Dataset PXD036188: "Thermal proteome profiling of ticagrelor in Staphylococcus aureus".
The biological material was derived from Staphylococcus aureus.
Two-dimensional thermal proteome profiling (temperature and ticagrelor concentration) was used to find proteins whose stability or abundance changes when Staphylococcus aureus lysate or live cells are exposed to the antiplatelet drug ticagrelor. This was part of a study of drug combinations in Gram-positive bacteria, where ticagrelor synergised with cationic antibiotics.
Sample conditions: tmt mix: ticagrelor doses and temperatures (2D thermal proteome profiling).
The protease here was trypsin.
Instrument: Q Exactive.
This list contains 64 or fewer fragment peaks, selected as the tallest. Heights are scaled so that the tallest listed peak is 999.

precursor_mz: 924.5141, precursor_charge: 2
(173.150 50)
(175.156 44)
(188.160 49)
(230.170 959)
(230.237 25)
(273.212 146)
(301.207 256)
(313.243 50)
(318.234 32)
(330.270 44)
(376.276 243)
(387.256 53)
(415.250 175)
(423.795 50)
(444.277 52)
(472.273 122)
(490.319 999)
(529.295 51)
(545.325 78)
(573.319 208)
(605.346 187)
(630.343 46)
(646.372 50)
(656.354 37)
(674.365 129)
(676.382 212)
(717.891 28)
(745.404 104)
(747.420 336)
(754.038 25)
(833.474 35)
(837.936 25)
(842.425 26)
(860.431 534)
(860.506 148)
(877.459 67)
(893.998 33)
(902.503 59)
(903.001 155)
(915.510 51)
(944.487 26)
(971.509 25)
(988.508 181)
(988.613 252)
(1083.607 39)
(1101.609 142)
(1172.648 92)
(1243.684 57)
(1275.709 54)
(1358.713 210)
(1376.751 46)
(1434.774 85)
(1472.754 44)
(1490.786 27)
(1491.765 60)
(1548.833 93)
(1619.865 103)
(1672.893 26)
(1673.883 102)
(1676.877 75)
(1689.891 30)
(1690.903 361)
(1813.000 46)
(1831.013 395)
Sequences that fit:
#1 ANGTTADK(tmt)IAADNK(tmt) 80%
#2 none of these 20%
Measured neutral mass: 1847.014 Da
Marked peaks: tag ion (230.170), y1 (376.276), y2 (490.319), y3 (605.346), y4 (676.382), y5 (747.420), y6 (860.506), precursor-H2O(2+) (915.510), b8-NH3 (971.509), b9-H2O (1083.607), b9 (1101.609), b10 (1172.648), b11 (1243.684), b12 (1358.713), b13 (1472.754)